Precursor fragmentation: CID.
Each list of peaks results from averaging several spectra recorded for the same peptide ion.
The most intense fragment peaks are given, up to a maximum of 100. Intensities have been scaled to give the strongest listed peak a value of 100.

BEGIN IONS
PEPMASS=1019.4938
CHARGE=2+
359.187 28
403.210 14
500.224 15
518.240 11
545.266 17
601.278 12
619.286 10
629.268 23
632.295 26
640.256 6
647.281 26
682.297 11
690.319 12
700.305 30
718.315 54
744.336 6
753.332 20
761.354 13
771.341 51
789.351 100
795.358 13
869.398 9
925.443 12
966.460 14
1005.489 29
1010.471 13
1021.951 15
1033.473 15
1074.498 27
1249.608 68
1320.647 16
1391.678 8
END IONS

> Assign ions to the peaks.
[(359.187, "y3 +PDK"), (545.266, "y4 +W"), (632.295, "y5 +S"), (795.358, "y6 +Y"), (1005.489, "y8 +PL"), (1249.608, "y10 +PF"), (1320.647, "y11 +A"), (1391.678, "y12 +A"), (925.443, "y16 2+"), (403.210, "b4"), (518.240, "b5 +D"), (647.281, "b6 +E"), (718.315, "b7 +A"), (789.351, "b8 +A"), (1033.473, "b10 +PF"), (500.224, "b5-H2O"), (629.268, "b6-H2O"), (700.305, "b7-H2O"), (771.341, "b8-H2O"), (619.286, "a6"), (690.319, "a7"), (761.354, "a8"), (1010.471, "prec-H2O 2+")]

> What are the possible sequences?
STLTDEAAPFPLYSWPDK (confidence 99%)

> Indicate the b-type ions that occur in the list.
b4, b5, b6, b7, b8 and b10.

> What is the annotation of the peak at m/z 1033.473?
The ion observed at m/z 1033.473 is b10. It represents the first 10 residues (STLTDEAAPF), charge 1+.

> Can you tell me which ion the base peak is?
At m/z 789.351 the ion is b8, which denotes the first 8 residues (STLTDEAA), charge 1+.

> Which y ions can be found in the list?
y3, y4, y5, y6, y8, y10, y11, y12 and y16.